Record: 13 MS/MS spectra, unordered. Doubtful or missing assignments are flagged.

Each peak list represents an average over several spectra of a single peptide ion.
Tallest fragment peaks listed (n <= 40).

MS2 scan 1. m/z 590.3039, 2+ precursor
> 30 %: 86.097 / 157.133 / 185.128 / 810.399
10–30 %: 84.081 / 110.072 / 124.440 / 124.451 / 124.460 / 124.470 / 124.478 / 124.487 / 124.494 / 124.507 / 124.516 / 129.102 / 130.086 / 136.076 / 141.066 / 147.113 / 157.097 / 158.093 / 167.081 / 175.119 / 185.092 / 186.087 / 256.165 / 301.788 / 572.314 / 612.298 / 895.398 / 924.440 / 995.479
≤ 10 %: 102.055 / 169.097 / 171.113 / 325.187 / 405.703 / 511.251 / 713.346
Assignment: ALANPTTNSYK (99%)
Fragment assignments: [(84.081, "immonium K-NH3"), (86.097, "immonium L/I"), (129.102, "y1-H2O"), (130.086, "y1-NH3"), (136.076, "immonium Y"), (147.113, "y1"), (157.133, "a2"), (158.093, "internal AN-CO"), (185.128, "b2"), (186.087, "internal AN"), (256.165, "b3"), (405.703, "y7++"), (511.251, "y4"), (612.298, "y5"), (713.346, "y6"), (810.399, "y7"), (924.440, "y8"), (995.479, "y9")]

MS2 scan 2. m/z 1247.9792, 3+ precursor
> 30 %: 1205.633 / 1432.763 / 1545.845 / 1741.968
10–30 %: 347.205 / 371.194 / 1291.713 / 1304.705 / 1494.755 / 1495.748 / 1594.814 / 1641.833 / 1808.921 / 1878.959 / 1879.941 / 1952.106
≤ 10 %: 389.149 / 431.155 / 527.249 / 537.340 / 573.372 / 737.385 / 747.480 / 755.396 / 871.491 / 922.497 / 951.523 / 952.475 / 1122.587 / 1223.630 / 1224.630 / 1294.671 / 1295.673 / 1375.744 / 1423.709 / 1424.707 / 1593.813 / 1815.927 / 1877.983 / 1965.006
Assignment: AFLAMVLAQN[Deamidated]TPVVLLDEPTTYLDINHQVDLMR (40%) / AFLAMVLAQNTPVVLLDEPTTYLDIN[Deamidated]HQVDLMR (20%) / QPSGSSVFALSTKGATSTAAKYLAQTQNASDLIGGVSK (5%)
Fragment assignments for the first candidate: [(1223.630, "y10-NH3"), (1224.630, "y10-NH3 isotope"), (1815.927, "y15")]

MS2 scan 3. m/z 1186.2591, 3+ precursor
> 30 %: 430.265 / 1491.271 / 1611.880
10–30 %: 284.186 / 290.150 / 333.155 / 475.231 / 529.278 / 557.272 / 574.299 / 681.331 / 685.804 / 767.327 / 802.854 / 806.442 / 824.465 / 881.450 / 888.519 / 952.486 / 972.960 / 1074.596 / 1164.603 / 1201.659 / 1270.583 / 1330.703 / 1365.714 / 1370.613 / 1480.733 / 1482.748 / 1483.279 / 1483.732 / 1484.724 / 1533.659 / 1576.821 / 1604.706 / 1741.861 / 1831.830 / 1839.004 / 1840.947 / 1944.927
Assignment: AGASGHSISLAC[Carbamidomethyl]EEYALN[Deamidated]LPAIETYIGHSIPVSK (90%)
Fragment assignments: [(430.265, "y4"), (681.331, "b8"), (685.804, "b14++"), (802.854, "b16++"), (806.442, "y15++"), (824.465, "y8"), (881.450, "b10"), (952.486, "b11"), (1201.659, "y11"), (1330.703, "y12"), (1370.613, "b14"), (1533.659, "b15"), (1604.706, "b16"), (1611.880, "y15")]

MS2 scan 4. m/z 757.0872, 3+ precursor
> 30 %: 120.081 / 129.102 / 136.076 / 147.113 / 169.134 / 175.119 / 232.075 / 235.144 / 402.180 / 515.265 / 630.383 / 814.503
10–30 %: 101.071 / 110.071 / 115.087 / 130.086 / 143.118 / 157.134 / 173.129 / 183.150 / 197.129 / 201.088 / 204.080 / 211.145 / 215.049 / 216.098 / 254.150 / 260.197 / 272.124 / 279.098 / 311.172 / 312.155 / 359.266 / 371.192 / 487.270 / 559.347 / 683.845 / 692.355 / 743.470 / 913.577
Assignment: AC[Carbamidomethyl]IGIITNPVN[Deamidated]TTVAIAAEVLK (55%) / AC[Carbamidomethyl]IGIITN[Deamidated]PVNTTVAIAAEVLK (45%)
Localization is not certain.
Fragment assignments for the first candidate: [(129.102, "y1-H2O"), (130.086, "y1-NH3"), (147.113, "y1"), (204.080, "a2"), (232.075, "b2"), (260.197, "y2"), (272.124, "internal AAE"), (311.172, "internal NPV"), (312.155, "internal PVN[Deamidated]"), (359.266, "y3"), (371.192, "internal AAEV"), (402.180, "b4"), (487.270, "a5"), (515.265, "b5"), (559.347, "y5"), (630.383, "y6"), (743.470, "y7"), (814.503, "y8"), (913.577, "y9")]

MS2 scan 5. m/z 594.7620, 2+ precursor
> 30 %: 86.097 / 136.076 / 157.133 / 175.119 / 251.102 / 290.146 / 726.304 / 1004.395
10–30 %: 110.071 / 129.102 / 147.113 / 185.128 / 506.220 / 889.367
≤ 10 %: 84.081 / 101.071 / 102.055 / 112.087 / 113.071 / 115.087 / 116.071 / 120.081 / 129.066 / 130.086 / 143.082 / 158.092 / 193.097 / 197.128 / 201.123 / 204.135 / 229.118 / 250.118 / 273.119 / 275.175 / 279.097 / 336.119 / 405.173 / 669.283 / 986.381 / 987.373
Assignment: AIN[Deamidated]YGYTDDR (99%)
Fragment assignments: [(86.097, "immonium L/I"), (112.087, "immonium R-NH3"), (136.076, "immonium Y"), (157.133, "a2"), (158.092, "y1-NH3"), (175.119, "y1"), (185.128, "b2"), (201.123, "internal IN[Deamidated]-CO"), (229.118, "internal IN[Deamidated]"), (251.102, "internal N[Deamidated]Y-CO"), (273.119, "y2-NH3"), (279.097, "internal N[Deamidated]Y"), (290.146, "y2"), (336.119, "internal N[Deamidated]YG"), (405.173, "y3"), (506.220, "y4"), (669.283, "y5"), (726.304, "y6"), (889.367, "y7"), (986.381, "y8-H2O"), (987.373, "y8-NH3"), (1004.395, "y8")]

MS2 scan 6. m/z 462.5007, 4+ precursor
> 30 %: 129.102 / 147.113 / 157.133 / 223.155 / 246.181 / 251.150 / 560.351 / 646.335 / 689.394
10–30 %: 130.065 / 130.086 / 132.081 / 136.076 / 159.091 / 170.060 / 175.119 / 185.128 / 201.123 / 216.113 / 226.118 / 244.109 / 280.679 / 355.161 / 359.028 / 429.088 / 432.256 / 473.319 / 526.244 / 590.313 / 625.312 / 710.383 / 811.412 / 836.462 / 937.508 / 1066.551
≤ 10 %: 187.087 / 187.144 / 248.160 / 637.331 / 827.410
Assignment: ALGWKPQETFESGIRK (99%)
Fragment assignments: [(129.102, "y1-H2O"), (130.086, "y1-NH3"), (147.113, "y1"), (157.133, "a2"), (159.091, "immonium W"), (185.128, "b2"), (216.113, "internal GW-CO"), (226.118, "internal PQ"), (244.109, "internal GW"), (280.679, "y5++"), (355.161, "internal PQE"), (473.319, "y4"), (560.351, "y5"), (637.331, "y11-H2O++"), (646.335, "y11++"), (689.394, "y6"), (710.383, "y12++"), (836.462, "y7"), (937.508, "y8"), (1066.551, "y9")]

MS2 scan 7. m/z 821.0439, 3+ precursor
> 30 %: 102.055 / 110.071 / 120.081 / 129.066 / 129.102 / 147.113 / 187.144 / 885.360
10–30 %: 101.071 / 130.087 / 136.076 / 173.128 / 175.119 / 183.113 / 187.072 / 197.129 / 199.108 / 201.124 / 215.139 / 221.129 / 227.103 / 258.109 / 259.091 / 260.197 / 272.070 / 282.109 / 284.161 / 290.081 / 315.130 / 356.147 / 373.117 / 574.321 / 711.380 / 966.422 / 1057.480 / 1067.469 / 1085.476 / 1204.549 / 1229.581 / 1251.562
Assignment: AGEEFTIDVTFPEEYHAENLK, carrying a sodium ion in place of a proton (+21.982 Da) at an undetermined site (90%)
Fragment assignments: [(101.071, "a2"), (102.055, "immonium E"), (110.071, "immonium H"), (120.081, "immonium F"), (129.066, "b2"), (129.102, "y1-H2O"), (130.087, "y1-NH3"), (136.076, "immonium Y"), (147.113, "y1"), (173.128, "internal VT-CO"), (183.113, "internal VT-H2O"), (187.072, "internal GE"), (187.144, "internal TI-CO"), (197.129, "internal TI-H2O"), (199.108, "internal PE-CO"), (201.124, "internal VT"), (215.139, "internal TI"), (227.103, "internal PE"), (258.109, "b3"), (259.091, "internal EE"), (260.197, "y2"), (315.130, "internal AEN"), (356.147, "internal PEE"), (574.321, "y5"), (711.380, "y6"), (885.360, "b8"), (966.422, "b9-H2O"), (1057.480, "a10"), (1067.469, "b10-H2O"), (1085.476, "b10"), (1229.581, "y10")]

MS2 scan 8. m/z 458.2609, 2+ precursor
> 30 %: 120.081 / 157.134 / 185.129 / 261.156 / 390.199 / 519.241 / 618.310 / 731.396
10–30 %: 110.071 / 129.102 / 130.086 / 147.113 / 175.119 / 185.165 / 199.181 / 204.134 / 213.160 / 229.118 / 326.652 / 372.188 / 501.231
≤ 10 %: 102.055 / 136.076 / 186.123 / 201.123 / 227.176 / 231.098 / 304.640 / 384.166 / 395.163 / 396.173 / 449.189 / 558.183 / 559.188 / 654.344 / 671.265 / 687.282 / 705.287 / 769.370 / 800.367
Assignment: ALIVEEGGK (99%)
Fragment assignments: [(102.055, "immonium E"), (129.102, "y1-H2O"), (130.086, "y1-NH3"), (147.113, "y1"), (157.134, "a2"), (185.129, "b2"), (185.165, "internal IV-CO"), (186.123, "y2-H2O"), (199.181, "internal LI-CO"), (201.123, "internal VE-CO"), (204.134, "y2"), (213.160, "internal IV"), (227.176, "internal LI"), (229.118, "internal VE"), (261.156, "y3"), (372.188, "y4-H2O"), (390.199, "y4"), (501.231, "y5-H2O"), (519.241, "y5"), (618.310, "y6"), (731.396, "y7")]

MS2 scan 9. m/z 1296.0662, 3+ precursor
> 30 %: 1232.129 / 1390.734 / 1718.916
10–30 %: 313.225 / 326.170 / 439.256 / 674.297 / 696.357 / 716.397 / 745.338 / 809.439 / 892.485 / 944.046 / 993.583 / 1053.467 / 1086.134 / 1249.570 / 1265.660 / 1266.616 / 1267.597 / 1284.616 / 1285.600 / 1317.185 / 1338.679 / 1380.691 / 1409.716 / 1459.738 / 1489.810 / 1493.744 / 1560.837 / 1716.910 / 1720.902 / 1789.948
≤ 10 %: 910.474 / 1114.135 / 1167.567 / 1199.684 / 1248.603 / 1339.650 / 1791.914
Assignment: AGLVPFTLHKPLLEELQVLAGVAVPSVITAENGTVFR (60%)
Fragment assignments: [(944.046, "b17++"), (993.583, "b18++"), (1114.135, "b21++"), (1390.734, "y13"), (1489.810, "y14"), (1560.837, "y15"), (1716.910, "y17")]

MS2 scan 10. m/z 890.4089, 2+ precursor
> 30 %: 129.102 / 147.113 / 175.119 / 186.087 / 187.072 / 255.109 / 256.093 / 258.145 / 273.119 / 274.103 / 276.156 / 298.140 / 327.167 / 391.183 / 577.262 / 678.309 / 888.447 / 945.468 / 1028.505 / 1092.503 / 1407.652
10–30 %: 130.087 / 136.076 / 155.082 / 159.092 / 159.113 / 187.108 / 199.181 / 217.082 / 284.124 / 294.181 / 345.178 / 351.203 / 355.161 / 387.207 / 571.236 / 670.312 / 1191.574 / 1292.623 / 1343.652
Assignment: AN[Deamidated]SVDTVM[Oxidation]GPLTWDEK (99%)
Fragment assignments: [(129.102, "y1-H2O"), (130.087, "y1-NH3"), (147.113, "y1"), (155.082, "internal GP"), (159.092, "immonium W"), (159.113, "internal SV-CO"), (187.072, "b2"), (187.108, "internal SV"), (217.082, "internal DT"), (256.093, "b3-H2O"), (258.145, "y2-H2O"), (274.103, "b3"), (276.156, "y2"), (355.161, "b4-H2O"), (391.183, "y3"), (571.236, "b6-H2O"), (577.262, "y4"), (678.309, "y5"), (888.447, "y7"), (945.468, "y8"), (1028.505, "y9-CH4SO"), (1092.503, "y9"), (1191.574, "y10"), (1292.623, "y11"), (1343.652, "y12-CH4SO"), (1407.652, "y12")]

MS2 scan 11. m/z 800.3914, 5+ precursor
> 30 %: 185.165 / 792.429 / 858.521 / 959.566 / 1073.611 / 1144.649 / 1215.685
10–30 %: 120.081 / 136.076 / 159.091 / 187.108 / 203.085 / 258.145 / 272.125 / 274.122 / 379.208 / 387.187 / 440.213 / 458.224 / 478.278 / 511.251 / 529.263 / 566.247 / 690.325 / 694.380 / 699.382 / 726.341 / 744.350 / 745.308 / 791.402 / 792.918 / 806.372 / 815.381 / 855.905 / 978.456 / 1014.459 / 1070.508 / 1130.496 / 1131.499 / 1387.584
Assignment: AMAVIDPVKLVIENYQGEGEMVTMPNHPNKPEM[Oxidation]GSR (55%)
Fragment assignments: [(136.076, "immonium Y"), (203.085, "b2"), (274.122, "b3"), (690.325, "y12++"), (806.372, "y14++"), (855.905, "y15++"), (1014.459, "y18++")]

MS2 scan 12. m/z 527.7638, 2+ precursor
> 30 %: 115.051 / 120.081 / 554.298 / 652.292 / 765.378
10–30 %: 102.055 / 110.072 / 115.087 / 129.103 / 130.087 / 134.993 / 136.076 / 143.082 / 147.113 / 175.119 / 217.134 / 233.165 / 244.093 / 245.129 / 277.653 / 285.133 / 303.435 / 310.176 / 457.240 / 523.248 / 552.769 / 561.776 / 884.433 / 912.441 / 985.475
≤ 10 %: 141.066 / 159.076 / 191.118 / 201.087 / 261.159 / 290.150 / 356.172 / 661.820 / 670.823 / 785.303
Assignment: AAFLEDNFK (99%)
Fragment assignments: [(102.055, "immonium E"), (115.087, "a2"), (120.081, "immonium F"), (129.103, "y1-H2O"), (130.087, "y1-NH3"), (143.082, "b2"), (147.113, "y1"), (290.150, "b3"), (523.248, "y4"), (652.292, "y5"), (765.378, "y6"), (912.441, "y7")]

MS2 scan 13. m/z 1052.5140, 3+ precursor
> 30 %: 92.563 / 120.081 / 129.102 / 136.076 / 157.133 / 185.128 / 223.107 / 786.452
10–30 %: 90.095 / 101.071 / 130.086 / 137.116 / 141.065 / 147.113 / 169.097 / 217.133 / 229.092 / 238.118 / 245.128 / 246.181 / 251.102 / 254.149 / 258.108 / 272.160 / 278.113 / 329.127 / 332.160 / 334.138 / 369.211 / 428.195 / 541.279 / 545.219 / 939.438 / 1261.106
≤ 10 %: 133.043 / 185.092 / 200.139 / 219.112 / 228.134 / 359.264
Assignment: ALSYN[Deamidated]NIADTDAALECVKEFAEPAC[Carbamidomethyl]VIVK (35%) / ALSYNN[Deamidated]IADTDAALECVKEFAEPAC[Carbamidomethyl]VIVK (25%)
Localization is not certain.
Fragment assignments for the first candidate: [(120.081, "immonium F"), (129.102, "y1-H2O"), (130.086, "y1-NH3"), (133.043, "immonium C(cam)"), (136.076, "immonium Y"), (147.113, "y1"), (157.133, "a2"), (169.097, "internal PA"), (185.128, "b2"), (200.139, "internal NI-CO"), (219.112, "internal FA"), (223.107, "internal SY-CO"), (228.134, "internal NI"), (246.181, "y2"), (251.102, "internal SY"), (254.149, "b3-H2O"), (258.108, "internal DAA"), (272.160, "b3"), (329.127, "internal PAC[Carbamidomethyl]"), (359.264, "y3"), (428.195, "internal PAC[Carbamidomethyl]V"), (541.279, "internal PAC[Carbamidomethyl]VI"), (786.452, "y7")]

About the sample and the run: Species of origin: Escherichia coli. The peptide ions were fragmented by HCD.